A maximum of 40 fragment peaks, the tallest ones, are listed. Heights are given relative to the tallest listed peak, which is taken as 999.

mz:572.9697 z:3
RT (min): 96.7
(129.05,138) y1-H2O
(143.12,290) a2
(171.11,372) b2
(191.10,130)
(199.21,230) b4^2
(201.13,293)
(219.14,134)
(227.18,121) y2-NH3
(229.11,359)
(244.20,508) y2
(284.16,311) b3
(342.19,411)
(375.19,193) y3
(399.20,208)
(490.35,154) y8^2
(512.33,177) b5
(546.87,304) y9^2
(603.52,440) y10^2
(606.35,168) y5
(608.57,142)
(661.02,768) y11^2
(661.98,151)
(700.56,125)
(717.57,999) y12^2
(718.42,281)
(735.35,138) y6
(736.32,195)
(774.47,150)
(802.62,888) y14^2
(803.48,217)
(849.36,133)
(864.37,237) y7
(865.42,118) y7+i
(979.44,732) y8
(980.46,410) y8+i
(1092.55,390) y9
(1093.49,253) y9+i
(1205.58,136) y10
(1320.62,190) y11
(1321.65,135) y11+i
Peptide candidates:
1. LGILDLLDEECKMPK (0.99)
Formula: C75H129N17O24S2
Theoretical neutral mass: 1715.8838 Da
Matched intensity: 75%
Bond coverage: 12 of 14
Protein: Unconventional myosin-Va (Myo5a, Q99104)
Residues: 503-517
Protein's organism: Mus musculus
Order taken from the database: C11-K12, P14-K15

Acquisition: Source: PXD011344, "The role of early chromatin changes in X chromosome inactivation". Species: Mus musculus. Sample conditions: strain: TX1072 female embryonic stem cell line or derived clone; material: embryonic stem cell nuclear extract; extract: anti-FLAG immunoprecipitation, on-bead digest. The protease here was trypsin. Acquisition: HCD on Orbitrap Fusion. Fragment m/z values are accurate only to about 0.5.